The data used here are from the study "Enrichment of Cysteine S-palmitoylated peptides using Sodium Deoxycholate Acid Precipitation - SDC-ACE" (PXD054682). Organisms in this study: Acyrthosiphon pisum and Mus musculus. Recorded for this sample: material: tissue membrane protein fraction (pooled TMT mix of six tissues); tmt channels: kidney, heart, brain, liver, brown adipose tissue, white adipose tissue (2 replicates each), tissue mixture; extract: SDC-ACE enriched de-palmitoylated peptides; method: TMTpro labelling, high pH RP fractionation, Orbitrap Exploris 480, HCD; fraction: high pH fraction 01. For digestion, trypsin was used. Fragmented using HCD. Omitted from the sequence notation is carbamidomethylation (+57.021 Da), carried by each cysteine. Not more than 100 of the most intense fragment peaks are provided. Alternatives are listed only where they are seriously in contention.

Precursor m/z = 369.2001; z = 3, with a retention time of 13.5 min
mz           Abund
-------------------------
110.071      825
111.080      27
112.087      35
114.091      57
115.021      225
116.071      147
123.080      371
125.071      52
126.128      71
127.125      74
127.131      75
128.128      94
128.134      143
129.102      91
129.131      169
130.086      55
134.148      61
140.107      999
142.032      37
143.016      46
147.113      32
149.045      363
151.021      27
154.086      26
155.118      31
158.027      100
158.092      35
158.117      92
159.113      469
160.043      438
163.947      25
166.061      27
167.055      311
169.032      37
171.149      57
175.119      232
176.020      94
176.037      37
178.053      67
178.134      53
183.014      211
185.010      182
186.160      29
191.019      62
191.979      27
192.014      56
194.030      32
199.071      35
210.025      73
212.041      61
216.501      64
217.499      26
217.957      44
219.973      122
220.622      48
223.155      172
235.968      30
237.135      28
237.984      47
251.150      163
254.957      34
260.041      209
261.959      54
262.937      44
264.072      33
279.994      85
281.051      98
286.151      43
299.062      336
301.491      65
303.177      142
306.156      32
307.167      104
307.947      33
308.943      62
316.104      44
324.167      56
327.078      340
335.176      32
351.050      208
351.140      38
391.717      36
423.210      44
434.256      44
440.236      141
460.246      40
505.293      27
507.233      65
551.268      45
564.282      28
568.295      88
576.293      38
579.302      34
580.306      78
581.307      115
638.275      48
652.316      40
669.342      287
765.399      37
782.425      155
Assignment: SVHLTQHQR - 0.99
PTMs: none
Elemental formula: C46H76N18O14
Precursor mass error: -0.3 ppm
Explained intensity: 26%
Backbone bonds with an ion: 7 of 8
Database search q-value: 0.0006
Order not fixed by the main ion series: S1-V2
Fragment ions:
y1	175.119
y2	303.177
y3	440.236
y3^2+	220.622
y4	568.295
y5	669.342
y5^2+	335.176
y6	782.425
y6^2+	391.717
y7^2+	460.246
y7^3+	307.167
b3	324.167
y1-17	158.092
y2-17	286.151
y3-17	423.210
y4-17	551.268
y5-17	652.316
y6-17	765.399
b3-18	306.156
a2	159.113
H immonium	110.071
R-17 immonium	112.087